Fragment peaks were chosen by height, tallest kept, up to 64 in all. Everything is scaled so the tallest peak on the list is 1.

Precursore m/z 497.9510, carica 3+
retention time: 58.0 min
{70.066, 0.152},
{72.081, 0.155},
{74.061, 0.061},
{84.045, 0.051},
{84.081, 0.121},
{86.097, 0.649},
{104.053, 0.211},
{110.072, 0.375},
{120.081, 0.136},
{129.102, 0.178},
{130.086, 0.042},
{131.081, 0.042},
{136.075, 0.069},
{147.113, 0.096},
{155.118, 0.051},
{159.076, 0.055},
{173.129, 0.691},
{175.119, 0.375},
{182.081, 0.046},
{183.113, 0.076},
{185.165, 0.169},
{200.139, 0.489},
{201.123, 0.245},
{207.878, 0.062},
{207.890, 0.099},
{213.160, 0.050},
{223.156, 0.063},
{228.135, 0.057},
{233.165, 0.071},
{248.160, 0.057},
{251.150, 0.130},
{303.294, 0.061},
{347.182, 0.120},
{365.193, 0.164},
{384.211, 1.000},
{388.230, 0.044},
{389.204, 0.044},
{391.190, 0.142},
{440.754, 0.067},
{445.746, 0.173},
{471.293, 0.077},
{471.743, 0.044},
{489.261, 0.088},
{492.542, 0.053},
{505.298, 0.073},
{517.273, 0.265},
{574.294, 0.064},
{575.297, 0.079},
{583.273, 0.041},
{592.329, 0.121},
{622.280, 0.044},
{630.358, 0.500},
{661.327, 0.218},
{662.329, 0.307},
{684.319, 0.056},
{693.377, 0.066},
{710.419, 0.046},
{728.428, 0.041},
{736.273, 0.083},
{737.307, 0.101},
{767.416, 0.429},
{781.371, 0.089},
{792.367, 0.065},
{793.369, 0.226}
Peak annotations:
  74.061 y1++
  84.081 imm K-NH3
  86.097 imm L/I
  129.102 y1-H2O
  130.086 y1-NH3
  147.113 y1
  248.160 y2
  471.293 b5
  505.298 y5
  575.297 y6-NH3
  592.329 y6
  693.377 y7
  710.419 b8-H2O
  728.428 b8
Peptide call: KLGTALGSATSGSITK [0.90]
Modified residues: none
Bond coverage: 7 of 15
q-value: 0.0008
Protein: Nuclear receptor corepressor 2 (Ncor2, Q9WU42)
Location: 1166-1181
Organism: Mus musculus
Observed mass: 1490.831 Da
Order not shown by the fragments: K1-A5, L6-S8, G12-I14
Apparently also in the isolation window: SLMSADNVR, 2+, precursor 496.74. Ions: y1 175.119, b2 201.123, y3 388.230, y5 574.294, y6 661.327, y7 792.367

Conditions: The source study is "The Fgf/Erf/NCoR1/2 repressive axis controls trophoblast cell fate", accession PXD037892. Organism of origin: Mus musculus. Sample details: strain: TSGFP trophoblast stem cell line; material: trophoblast stem cells; genotype: Tbl1x-3xFlag overexpression; treatment: PD0325901; dose: 3 µM; extract: anti-FLAG co-immunoprecipitation of nuclear extract, on-bead digest; method: Q Exactive HF. Protein cleavage by trypsin. Fragment ions were generated by HCD.